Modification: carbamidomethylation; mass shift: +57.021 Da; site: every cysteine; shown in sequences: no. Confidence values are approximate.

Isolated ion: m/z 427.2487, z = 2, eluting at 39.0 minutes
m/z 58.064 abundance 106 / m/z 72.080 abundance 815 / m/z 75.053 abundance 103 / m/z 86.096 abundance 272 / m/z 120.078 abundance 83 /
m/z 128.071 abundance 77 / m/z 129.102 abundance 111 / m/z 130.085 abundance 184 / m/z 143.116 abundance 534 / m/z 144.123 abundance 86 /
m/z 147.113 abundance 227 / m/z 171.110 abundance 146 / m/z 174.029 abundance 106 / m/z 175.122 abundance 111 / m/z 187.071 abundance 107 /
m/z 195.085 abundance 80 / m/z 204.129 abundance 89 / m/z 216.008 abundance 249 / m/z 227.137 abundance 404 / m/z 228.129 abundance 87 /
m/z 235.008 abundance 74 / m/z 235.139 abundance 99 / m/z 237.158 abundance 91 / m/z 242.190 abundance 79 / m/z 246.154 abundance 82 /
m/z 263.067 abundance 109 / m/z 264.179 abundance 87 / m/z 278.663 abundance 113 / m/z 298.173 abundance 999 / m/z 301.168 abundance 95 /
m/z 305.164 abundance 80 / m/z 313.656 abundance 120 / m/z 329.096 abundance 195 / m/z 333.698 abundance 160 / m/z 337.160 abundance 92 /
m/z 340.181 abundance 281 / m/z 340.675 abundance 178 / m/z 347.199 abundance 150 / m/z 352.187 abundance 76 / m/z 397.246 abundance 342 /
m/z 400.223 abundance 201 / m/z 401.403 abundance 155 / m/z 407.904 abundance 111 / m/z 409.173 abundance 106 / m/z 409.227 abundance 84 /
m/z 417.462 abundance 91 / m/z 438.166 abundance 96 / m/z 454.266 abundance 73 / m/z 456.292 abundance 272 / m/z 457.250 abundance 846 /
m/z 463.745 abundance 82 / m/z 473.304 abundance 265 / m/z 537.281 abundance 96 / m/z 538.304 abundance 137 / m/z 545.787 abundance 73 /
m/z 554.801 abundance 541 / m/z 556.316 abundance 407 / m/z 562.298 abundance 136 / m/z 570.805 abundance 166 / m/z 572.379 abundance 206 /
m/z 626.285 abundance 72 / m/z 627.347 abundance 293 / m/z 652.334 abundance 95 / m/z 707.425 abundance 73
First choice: [Formyl]-VVAVGPGAR
Confidence: 0.85
Lower-ranked matches: -
Elemental formula: C37H64N12O11; Calculated mass: 852.4818 Da; Share of listed intensity explained: 39%; Cleavages seen: 7 of 8; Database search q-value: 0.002; Source protein: Protein groES (L484_010016, W9QG08)
Marked peaks: y1 +R (175.122), y2 +A (246.154), y4 +PG (400.223), y5 +G (457.250), y6 +V (556.316), y6^2 (278.663), y7 +A (627.347), b1 +[Formyl]-V (128.071), b2 +V (227.137), b3 +A (298.173), b4 +V (397.246), b5 +G (454.266), Imm-V (72.080)

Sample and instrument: The sample under study is from Morus alba. Sample conditions: material: suspension culture cells; extract: total protein, phenol extraction, tryptic digest; treatment: control (unelicited); time: 72 h. The protease here was trypsin. Which instrument and fragmentation? 6550 iFunnel Q-TOF LC/MS and CID.